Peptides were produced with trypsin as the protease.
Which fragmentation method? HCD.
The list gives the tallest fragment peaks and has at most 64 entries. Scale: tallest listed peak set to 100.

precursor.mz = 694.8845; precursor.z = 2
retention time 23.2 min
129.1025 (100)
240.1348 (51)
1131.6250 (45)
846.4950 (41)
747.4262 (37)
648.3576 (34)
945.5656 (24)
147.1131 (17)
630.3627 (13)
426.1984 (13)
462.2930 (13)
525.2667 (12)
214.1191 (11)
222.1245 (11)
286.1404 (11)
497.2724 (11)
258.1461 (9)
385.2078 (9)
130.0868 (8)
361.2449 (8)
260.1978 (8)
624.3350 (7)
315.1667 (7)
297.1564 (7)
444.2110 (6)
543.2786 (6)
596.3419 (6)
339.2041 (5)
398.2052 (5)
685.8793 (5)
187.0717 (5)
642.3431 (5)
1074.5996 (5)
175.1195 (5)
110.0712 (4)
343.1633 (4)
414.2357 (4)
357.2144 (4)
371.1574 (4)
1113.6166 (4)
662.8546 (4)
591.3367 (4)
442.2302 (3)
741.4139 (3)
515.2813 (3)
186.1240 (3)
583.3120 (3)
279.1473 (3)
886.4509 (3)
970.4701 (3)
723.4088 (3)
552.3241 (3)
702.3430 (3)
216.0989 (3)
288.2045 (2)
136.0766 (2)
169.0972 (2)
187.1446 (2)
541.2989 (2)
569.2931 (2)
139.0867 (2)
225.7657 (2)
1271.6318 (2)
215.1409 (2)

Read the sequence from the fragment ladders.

A neutral mass of 1387.754 Da follows from the precursor at m/z 694.8845 with charge 2+.

y series, reading in from the C-terminus, initial value water plus a proton (19.018):
y1 147.1131: +128.0953 = K
y2 260.1978: +113.0847 = L/I
y3 361.2449: +101.0471 = T
y4 462.2930: +101.0481 = T
y5 591.3367: +129.0437 = E
y6 648.3576: +57.0209 = G
y7 747.4262: +99.0686 = V
y8 846.4950: +99.0688 = V
y9 945.5656: +99.0706 = V
y10 1074.5996: +129.0340 = E
y11 1131.6250: +57.0254 = G
Last y ion to whole peptide (MH+): 257.14 = a mass that would fit E + K, or R + T

b series, N-terminal residue first, counted from a proton (1.007):
b2 258.1461: +257.1388 = a mass that would fit E + K, or R + T
b3 315.1667: +57.0206 = G
b4 444.2110: +129.0443 = E
b5 543.2786: +99.0676 = V
b6 642.3431: +99.0645 = V
b7 741.4139: +99.0708 = V

Reading, N- to C-terminus: <257.1388>GEVVVGETTLK (unresolved stretches are given as masses). Mass does not tell L from I, so L stands for either.

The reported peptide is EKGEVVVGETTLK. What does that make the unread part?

Gap 257.1388 -> EK (257.138)
Calculated mass 1387.756 Da; observed 1387.754 Da.

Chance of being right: 0.99
Fragment assignments: {"129.10": "y1-H2O", "130.09": "y1-NH3", "147.11": "y1", "186.12": "KG internal", "187.07": "GE internal", "187.14": "TL-CO internal", "215.14": "TL internal", "240.13": "b2-H2O", "258.15": "b2", "260.20": "y2", "286.14": "GEV internal", "297.16": "b3-H2O", "315.17": "b3", "361.24": "y3", "385.21": "GEVV internal", "414.24": "KGEV internal", "426.20": "b4-H2O", "444.21": "b4", "462.29": "y4", "515.28": "a5", "525.27": "b5-H2O", "543.28": "b5", "591.34": "y5", "624.34": "b6-H2O", "630.36": "y12^2", "642.34": "b6", "648.36": "y6", "685.88": "prec-H2O^2", "723.41": "b7-H2O", "741.41": "b7", "747.43": "y7", "846.50": "y8", "945.57": "y9", "1074.60": "y10", "1113.62": "y11-H2O", "1131.63": "y11"}